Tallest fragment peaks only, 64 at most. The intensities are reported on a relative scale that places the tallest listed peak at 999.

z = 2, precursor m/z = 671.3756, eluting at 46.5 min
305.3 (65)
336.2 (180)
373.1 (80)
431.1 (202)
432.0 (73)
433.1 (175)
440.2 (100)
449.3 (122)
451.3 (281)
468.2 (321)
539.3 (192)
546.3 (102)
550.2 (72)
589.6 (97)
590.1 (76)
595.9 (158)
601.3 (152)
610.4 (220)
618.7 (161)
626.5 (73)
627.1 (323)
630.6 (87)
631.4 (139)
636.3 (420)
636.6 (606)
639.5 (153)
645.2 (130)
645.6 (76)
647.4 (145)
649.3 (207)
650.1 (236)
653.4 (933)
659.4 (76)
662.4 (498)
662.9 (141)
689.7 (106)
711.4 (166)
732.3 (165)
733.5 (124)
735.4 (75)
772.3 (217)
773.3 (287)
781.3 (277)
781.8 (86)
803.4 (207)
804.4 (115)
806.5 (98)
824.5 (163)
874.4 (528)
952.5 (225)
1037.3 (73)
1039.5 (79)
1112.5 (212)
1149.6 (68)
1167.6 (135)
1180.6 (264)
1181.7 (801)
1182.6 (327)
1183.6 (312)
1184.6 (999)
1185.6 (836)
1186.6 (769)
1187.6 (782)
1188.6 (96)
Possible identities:
1. (tmtpro)-YAATIQSQR (confident)
Calculated monoisotopic mass: 1340.7373 Da; Matched intensity: 22%; Bond coverage: 8 of 8; Measured neutral mass: 1340.737 Da; Residues the ladder does not order: none
Peak identities:
631.4  y5
732.3  y6
803.4  y7
874.4  y8
468.2  b1
539.3  b2
610.4  b3
711.4  b4
824.5  b5
952.5  b6
1039.5  b7
1167.6  b8
373.1  y3-17
806.5  b5-18
1149.6  b8-18
440.2  a1
662.4  parent-18(2+)
804.4  y7 13C

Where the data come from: organism=Streptomyces formicae. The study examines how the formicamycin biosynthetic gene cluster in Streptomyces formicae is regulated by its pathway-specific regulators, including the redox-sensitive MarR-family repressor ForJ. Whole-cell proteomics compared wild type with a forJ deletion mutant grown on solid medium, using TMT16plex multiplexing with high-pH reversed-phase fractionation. Proteolysis: trypsin. Spectra were acquired by CID fragmentation; the instrument was Orbitrap Eclipse. Low-resolution MS/MS; allow 0.5 m/z on fragment masses.